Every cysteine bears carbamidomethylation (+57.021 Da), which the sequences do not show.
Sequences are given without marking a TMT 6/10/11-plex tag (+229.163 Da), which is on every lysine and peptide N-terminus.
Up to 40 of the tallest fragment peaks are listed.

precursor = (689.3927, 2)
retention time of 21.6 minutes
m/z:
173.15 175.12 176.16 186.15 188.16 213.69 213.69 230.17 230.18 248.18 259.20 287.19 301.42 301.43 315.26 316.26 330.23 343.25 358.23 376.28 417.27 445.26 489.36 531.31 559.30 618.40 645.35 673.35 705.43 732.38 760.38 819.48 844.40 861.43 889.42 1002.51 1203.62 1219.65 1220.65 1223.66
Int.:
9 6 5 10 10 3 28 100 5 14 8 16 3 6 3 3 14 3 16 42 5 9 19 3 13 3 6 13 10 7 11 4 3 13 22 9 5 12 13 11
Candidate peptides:
1) GASNNSEIK | 0.99
Formula: C52[13C]8H102N14[15N]2O20; Monoisotopic mass: 1376.7665 Da; Share of listed intensity explained: 69%; Bonds covered: 8 of 8; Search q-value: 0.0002; Organism: Mus musculus; Neutral mass: 1376.771 Da
Fragment matches: 376.28 [y1], 489.36 [y2], 618.40 [y3], 705.43 [y4], 819.48 [y5], 287.19 [b1], 358.23 [b2], 445.26 [b3], 559.30 [b4], 673.35 [b5], 760.38 [b6], 889.42 [b7], 1002.51 [b8], 259.20 [a1], 330.23 [a2], 417.27 [a3], 531.31 [a4], 645.35 [a5], 732.38 [a6], 861.43 [a7], 230.17 [cleaved tag]

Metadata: Organism of origin: Mus musculus. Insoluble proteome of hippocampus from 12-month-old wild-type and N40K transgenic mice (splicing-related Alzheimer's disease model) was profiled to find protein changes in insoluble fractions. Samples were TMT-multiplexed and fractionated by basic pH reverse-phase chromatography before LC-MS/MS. Experimental condition: run type: fraction series; material: hippocampus; time: 12 months of age; extract: RIPA-insoluble fraction (8 M urea, 2% SDS); tmt mix: wild type and N40K transgenic; fraction: 33. Digest: trypsin. Mass spectrometer: Q Exactive HF. Fragmentation method: HCD.